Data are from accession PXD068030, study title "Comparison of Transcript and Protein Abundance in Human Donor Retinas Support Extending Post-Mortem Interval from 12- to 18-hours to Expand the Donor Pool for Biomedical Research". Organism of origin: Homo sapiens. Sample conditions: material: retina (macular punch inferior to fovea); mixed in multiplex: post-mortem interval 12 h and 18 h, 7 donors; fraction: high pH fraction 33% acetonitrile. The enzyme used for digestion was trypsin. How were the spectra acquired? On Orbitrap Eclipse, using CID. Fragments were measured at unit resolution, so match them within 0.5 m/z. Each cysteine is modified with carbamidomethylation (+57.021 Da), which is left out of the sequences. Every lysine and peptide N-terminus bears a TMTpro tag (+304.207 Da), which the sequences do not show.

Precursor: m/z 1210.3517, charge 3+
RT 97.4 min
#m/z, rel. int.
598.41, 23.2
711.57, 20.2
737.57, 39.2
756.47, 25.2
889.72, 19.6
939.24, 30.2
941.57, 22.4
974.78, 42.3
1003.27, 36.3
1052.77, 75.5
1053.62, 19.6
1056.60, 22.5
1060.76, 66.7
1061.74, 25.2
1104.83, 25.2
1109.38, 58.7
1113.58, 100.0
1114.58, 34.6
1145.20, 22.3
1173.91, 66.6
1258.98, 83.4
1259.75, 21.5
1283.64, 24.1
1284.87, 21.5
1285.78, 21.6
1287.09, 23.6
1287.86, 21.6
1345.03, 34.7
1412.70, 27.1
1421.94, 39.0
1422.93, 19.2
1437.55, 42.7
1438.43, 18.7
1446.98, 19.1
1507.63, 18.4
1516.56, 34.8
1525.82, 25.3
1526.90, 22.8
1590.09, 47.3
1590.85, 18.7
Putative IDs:
* KPLLPYTPGSDVAGVIEAVGDNASAFK 99%
Theoretical neutral mass: 3628.0334 Da
Error: -0.0 ppm
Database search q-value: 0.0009
Source protein: Quinone oxidoreductase (CRYZ, Q08257)
Residues: 62-88
Species: Homo sapiens
Neutral mass: 3628.033 Da
Order not fixed by the main ion series: P2-L4, P5-T7, P8-D11, A18-V19, N22-A23, S24-A25
Ion assignments:
598.41 → y2
711.57 → b7^2
737.57 → b1
756.47 → y4
889.72 → b11^2
939.24 → b12^2
941.57 → y6
974.78 → b13^2
1003.27 → b14^2
1052.77 → b15^2
1056.60 → y7
1060.76 → b4
1061.74 → b4 M+1
1104.83 → y20^2
1109.38 → b16^2
1113.58 → y8
1114.58 → y8 M+1
1173.91 → b17^2
1258.98 → b19^2
1283.64 → y10
1287.09 → b20^2
1345.03 → b21^2
1412.70 → y11
1421.94 → b7
1422.93 → b7 M+1
1437.55 → b23^2
1446.98 → y26^2
1516.56 → b25^2
1525.82 → y12
1526.90 → y12 M+1
1590.09 → b26^2